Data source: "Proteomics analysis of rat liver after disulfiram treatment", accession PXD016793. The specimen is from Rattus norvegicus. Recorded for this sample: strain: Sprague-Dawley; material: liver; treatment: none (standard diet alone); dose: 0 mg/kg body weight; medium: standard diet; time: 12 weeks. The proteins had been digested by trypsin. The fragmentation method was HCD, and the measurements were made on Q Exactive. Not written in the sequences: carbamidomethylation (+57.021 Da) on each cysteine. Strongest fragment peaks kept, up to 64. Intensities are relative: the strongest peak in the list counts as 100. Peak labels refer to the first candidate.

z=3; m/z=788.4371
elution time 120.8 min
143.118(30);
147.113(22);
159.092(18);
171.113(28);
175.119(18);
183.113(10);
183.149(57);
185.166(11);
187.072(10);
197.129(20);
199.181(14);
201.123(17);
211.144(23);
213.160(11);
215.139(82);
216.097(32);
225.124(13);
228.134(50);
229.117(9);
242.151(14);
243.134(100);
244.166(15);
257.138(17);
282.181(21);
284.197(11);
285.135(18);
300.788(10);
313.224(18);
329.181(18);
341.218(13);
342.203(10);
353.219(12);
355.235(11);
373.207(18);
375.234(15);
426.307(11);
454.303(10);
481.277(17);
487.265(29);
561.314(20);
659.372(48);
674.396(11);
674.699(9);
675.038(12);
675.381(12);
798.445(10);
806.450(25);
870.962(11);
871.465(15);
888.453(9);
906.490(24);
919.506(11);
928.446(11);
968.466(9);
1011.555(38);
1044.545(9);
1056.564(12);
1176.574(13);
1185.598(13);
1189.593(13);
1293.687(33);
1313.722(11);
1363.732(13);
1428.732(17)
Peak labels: 147.113 -> y1, 215.139 -> a2, 225.124 -> b2-H2O, 243.134 -> b2, 282.181 -> int(PIA), 342.203 -> b3, 353.219 -> int(PIAA), 481.277 -> int(PIAAQ), 659.372 -> y6, 806.450 -> y7, 870.962 -> y15^2+, 871.465 -> y15^2+ isotope, 906.490 -> y16^2+, 1011.555 -> y18^2+, 1313.722 -> y11, 1428.732 -> y12
Hits:
- ELVPIAAQLDKEHLFPTSQVK [high, 99%]
Modifications: none; Precursor mass error: -0.1 ppm; Bonds covered: 9 of 20; Protein: Short-chain specific acyl-CoA dehydrogenase, mitochondrial (Acads, P15651); Location: 52-72; Protein's organism: Rattus norvegicus; Stretches of unproven order: E1-L2, P4-I5, A7-L9, K11-L14, P16-V20